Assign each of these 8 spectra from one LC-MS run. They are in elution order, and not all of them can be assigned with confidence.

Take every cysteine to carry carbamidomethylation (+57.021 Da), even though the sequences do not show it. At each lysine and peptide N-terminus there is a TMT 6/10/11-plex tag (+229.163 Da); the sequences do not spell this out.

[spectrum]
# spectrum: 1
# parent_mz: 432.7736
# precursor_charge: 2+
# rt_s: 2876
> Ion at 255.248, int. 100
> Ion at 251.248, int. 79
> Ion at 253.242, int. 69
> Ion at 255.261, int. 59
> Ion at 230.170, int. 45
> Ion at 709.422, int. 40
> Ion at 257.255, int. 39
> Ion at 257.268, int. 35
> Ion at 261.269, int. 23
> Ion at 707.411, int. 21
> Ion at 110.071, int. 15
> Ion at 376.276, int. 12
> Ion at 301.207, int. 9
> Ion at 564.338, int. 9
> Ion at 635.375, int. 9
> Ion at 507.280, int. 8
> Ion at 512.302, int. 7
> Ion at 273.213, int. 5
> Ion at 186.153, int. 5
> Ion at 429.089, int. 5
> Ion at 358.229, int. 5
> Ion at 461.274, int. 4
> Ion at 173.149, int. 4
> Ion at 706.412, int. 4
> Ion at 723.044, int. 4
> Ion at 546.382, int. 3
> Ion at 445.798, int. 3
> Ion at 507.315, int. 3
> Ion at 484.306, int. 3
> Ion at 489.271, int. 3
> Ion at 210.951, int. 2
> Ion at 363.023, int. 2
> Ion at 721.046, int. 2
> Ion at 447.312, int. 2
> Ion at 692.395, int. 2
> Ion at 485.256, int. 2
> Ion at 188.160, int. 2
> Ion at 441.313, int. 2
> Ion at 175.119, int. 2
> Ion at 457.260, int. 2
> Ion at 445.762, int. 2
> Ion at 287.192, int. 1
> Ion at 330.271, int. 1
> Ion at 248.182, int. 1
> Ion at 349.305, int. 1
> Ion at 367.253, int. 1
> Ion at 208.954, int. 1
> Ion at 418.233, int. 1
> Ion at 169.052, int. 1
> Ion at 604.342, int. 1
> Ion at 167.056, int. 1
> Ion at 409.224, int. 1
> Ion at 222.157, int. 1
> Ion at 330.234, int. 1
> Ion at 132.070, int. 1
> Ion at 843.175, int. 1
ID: unassigned

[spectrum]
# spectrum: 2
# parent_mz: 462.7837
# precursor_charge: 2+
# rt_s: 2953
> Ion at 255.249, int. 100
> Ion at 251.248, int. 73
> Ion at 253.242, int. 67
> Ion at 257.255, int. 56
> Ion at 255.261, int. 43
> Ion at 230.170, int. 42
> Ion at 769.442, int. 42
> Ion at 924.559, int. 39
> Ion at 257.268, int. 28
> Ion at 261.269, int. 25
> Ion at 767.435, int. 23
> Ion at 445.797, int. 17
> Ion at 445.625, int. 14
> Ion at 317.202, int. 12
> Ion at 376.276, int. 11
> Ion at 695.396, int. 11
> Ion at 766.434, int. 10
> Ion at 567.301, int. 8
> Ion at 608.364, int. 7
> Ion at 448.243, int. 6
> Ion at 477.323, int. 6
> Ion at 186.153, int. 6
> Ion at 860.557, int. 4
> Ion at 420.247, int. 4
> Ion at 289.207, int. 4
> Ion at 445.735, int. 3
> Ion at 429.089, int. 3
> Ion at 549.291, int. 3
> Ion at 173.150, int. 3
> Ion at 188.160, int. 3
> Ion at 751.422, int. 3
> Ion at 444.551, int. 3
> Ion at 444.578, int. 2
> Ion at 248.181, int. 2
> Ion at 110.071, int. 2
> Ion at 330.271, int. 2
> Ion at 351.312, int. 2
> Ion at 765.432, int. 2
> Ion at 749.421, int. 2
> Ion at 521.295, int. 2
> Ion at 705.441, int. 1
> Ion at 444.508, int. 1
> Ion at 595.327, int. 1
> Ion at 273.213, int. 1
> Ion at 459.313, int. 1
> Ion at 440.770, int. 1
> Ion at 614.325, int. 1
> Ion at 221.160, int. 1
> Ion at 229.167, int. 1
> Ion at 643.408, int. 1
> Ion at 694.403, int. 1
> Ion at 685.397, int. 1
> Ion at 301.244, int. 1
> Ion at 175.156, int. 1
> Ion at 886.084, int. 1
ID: unknown

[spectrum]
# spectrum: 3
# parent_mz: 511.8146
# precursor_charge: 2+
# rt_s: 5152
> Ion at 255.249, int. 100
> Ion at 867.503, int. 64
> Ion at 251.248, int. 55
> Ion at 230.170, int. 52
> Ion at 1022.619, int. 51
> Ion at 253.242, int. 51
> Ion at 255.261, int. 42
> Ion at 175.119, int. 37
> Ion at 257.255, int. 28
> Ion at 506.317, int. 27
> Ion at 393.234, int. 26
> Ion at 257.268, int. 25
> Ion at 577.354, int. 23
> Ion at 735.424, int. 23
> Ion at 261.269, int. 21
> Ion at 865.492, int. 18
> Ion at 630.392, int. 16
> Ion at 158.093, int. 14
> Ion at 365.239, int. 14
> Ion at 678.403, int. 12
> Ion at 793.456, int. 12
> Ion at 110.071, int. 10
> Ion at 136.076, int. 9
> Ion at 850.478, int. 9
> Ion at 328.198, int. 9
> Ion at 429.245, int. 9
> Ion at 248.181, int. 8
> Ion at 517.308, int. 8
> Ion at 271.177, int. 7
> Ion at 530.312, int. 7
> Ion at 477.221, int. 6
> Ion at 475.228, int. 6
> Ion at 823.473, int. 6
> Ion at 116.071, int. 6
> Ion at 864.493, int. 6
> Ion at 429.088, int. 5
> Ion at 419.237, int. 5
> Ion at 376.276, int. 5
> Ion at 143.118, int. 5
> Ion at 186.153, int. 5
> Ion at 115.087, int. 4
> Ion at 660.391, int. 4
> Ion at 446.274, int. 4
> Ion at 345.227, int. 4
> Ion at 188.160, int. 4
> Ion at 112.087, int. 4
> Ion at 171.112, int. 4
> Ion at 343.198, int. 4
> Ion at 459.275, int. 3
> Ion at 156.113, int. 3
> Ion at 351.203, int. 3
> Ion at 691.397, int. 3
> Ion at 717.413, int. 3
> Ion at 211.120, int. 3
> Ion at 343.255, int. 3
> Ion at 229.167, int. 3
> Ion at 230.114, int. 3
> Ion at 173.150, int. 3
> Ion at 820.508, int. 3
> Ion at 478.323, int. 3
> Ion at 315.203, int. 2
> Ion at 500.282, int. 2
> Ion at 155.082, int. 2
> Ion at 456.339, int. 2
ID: YLATGLR
Posterior probability: 0.95
Mods: only the fixed ones; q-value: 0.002
Peak identities: 175.12 -> y1 | 345.23 -> y3 | 446.27 -> y4 | 517.31 -> y5 | 630.39 -> y6 | 393.23 -> b1 | 506.32 -> b2 | 577.35 -> b3 | 678.40 -> b4 | 735.42 -> b5 | 158.09 -> y1-NH3 | 271.18 -> y2-NH3 | 328.20 -> y3-NH3 | 429.25 -> y4-NH3 | 500.28 -> y5-NH3 | 660.39 -> b4-H2O | 717.41 -> b5-H2O | 365.24 -> a1 | 478.32 -> a2 | 1022.62 -> prec | 230.11 -> internal ATG | 343.20 -> internal LATG | 112.09 -> R-NH3 immonium | 136.08 -> Y immonium | 230.17 -> whole tag

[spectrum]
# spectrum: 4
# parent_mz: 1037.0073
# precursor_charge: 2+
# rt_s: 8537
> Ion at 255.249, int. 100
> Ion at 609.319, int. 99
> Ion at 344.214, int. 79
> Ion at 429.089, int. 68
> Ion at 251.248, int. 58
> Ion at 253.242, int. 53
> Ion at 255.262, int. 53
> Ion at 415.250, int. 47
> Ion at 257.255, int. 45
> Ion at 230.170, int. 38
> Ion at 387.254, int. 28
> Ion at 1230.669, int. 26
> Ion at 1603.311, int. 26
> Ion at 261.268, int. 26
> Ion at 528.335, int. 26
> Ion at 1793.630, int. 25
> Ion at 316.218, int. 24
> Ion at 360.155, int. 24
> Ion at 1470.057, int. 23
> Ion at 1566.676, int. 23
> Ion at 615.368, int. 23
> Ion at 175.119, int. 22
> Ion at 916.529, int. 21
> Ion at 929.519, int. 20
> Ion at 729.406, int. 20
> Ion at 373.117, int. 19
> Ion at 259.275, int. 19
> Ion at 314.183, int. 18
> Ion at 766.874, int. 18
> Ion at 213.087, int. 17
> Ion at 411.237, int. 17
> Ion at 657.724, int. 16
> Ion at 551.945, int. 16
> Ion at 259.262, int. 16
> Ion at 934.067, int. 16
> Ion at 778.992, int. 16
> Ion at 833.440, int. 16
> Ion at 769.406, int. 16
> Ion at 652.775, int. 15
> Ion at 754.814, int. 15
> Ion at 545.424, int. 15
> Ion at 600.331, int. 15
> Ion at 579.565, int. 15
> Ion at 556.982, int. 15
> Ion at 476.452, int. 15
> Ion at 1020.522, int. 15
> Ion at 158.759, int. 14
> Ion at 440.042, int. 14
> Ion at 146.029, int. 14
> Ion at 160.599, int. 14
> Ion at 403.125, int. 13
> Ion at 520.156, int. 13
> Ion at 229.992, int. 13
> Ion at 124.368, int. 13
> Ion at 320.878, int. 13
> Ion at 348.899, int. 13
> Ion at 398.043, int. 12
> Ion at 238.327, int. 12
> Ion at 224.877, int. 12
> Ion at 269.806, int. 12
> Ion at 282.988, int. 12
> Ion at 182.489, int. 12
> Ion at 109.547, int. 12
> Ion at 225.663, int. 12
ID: NALSNSLYCPDFMVGR
Posterior probability: 0.75
Peak identities: 175.12 -> y1 | 609.32 -> y5 | 344.21 -> b1 | 415.25 -> b2 | 528.34 -> b3 | 615.37 -> b4 | 729.41 -> b5 | 929.52 -> b7 | 314.18 -> y3-NH3 | 316.22 -> a1 | 387.25 -> a2 | 360.16 -> internal PDF | 373.12 -> internal CPD | 230.17 -> whole tag

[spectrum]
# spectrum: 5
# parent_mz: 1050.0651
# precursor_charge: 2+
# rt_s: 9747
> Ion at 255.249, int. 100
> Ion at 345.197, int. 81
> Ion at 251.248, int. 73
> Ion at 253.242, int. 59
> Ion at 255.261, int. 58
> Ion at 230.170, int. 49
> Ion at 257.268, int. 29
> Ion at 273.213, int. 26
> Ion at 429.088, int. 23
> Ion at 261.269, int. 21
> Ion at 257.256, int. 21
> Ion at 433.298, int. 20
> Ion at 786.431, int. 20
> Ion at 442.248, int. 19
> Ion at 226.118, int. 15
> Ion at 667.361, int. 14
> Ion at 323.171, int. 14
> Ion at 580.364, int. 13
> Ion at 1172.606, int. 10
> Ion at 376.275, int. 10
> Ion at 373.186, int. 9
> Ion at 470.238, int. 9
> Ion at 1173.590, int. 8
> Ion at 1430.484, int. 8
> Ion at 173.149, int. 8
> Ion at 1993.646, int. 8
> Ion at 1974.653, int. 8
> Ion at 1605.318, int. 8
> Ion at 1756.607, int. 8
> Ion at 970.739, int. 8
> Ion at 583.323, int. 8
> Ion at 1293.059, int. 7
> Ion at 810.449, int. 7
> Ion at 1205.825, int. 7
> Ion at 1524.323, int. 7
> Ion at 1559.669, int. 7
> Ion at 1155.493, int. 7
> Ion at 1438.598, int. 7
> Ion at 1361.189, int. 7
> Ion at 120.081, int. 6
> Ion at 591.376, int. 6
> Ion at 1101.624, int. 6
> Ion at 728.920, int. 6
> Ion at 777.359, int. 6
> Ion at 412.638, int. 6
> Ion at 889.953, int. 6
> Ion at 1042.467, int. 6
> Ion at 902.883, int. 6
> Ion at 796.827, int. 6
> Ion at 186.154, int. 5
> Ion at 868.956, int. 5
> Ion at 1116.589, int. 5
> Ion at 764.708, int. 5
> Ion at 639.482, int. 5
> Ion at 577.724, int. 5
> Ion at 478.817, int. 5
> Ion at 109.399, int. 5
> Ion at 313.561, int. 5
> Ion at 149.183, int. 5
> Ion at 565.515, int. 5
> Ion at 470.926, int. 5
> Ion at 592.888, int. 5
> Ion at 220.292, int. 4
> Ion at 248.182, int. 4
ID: DPPQFIGSAFTEFGK
Posterior probability: 0.95
Mods: only the fixed ones; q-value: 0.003
Peak identities: 376.28 -> y1 | 433.30 -> y2 | 580.36 -> y3 | 810.45 -> y5 | 1172.61 -> y9 | 345.20 -> b1 | 442.25 -> b2 | 667.36 -> b4 | 868.96 -> y14-H2O++ | 120.08 -> F immonium | 230.17 -> whole tag

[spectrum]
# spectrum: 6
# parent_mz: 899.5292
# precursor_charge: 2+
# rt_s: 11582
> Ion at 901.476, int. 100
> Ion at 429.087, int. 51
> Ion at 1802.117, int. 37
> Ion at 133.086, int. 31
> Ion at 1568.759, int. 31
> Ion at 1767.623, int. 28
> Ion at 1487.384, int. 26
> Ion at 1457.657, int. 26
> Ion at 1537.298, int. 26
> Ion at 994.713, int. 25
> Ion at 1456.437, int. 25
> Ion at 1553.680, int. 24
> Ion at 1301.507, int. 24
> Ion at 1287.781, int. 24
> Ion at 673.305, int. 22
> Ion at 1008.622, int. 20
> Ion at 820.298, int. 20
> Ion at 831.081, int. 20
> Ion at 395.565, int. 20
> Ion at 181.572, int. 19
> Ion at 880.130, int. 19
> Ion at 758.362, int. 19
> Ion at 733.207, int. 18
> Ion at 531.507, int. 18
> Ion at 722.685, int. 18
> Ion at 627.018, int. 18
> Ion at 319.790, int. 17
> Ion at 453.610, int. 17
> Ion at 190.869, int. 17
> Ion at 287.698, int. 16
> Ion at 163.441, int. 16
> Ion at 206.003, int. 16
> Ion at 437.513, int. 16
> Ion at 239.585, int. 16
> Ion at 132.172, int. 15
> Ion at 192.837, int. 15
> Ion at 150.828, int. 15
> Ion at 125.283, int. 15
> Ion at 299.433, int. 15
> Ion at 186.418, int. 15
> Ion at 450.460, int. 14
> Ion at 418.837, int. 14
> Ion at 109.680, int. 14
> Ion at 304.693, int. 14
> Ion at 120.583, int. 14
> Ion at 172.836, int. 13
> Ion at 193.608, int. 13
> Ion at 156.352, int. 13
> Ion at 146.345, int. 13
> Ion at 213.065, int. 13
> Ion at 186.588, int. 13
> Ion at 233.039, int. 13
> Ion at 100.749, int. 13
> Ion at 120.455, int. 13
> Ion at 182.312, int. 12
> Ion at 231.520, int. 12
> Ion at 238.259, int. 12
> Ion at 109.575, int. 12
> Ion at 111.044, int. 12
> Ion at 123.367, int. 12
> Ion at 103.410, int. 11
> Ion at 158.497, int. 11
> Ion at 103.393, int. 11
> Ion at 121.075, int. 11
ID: no reliable match

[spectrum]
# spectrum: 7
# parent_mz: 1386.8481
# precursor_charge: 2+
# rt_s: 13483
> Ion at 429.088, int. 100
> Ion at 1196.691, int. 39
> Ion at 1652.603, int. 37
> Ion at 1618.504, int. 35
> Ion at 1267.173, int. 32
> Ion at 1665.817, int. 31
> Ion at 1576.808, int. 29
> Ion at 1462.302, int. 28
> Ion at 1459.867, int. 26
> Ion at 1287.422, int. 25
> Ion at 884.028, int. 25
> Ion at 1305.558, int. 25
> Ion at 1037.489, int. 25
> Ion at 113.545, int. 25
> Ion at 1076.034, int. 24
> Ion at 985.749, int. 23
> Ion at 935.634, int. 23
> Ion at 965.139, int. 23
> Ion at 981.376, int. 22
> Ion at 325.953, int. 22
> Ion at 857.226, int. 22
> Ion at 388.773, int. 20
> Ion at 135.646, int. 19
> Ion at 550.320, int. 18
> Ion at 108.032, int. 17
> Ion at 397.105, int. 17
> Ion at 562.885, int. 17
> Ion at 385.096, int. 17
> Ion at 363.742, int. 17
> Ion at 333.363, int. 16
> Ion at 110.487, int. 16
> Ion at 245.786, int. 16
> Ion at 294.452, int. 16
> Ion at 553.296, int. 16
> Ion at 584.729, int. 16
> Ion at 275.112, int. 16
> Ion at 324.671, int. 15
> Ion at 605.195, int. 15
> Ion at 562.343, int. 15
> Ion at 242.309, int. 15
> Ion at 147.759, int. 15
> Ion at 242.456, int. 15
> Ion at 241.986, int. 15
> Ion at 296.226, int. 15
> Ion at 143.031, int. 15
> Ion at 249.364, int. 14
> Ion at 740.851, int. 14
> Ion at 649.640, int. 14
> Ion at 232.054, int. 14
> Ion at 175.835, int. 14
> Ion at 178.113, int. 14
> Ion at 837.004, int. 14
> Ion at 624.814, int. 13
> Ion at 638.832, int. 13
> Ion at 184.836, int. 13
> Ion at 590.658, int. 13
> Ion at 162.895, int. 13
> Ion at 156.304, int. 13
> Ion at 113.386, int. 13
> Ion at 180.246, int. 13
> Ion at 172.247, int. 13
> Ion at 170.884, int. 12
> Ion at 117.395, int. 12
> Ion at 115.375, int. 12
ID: unassigned

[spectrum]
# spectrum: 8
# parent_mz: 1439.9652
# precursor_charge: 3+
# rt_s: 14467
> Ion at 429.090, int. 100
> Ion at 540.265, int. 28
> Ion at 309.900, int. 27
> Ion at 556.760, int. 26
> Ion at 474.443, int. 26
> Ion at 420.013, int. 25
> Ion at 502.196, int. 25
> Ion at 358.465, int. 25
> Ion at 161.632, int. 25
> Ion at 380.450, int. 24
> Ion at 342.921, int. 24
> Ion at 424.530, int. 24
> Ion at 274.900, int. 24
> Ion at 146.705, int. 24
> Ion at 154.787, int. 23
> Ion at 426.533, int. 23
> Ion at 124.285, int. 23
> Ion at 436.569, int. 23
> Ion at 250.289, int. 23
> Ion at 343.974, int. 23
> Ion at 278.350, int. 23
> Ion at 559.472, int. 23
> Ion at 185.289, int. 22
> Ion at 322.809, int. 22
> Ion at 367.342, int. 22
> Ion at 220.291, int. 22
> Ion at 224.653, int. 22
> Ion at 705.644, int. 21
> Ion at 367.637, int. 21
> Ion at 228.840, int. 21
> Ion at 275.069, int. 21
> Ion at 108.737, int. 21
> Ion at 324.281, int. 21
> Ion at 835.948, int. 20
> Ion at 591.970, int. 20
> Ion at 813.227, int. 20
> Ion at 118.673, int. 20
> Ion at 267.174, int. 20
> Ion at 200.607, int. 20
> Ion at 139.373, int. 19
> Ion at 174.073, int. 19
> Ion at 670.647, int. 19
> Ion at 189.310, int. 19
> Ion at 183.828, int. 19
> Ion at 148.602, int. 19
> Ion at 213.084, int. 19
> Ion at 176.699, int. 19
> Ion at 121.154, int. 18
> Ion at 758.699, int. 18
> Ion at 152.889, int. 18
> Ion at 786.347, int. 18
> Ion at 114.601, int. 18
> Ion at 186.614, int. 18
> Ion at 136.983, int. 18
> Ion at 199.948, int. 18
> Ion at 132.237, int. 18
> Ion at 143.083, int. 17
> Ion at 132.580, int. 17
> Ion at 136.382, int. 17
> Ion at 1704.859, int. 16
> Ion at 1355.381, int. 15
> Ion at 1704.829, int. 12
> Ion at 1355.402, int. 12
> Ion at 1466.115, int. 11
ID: not identified

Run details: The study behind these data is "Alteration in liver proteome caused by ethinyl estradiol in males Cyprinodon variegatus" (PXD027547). Organism: Cyprinodon variegatus. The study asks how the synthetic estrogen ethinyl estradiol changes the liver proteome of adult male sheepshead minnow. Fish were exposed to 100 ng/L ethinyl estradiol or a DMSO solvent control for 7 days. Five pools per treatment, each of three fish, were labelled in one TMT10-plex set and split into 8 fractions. Recorded for this sample: run type: fraction series; material: liver; sex: male; TMT mix: 5 ethinyl estradiol 100 ng/L pools and 5 solvent control (DMSO) pools; time: 7 days exposure. enzyme=trypsin. Instrument of acquisition: LTQ Orbitrap Elite.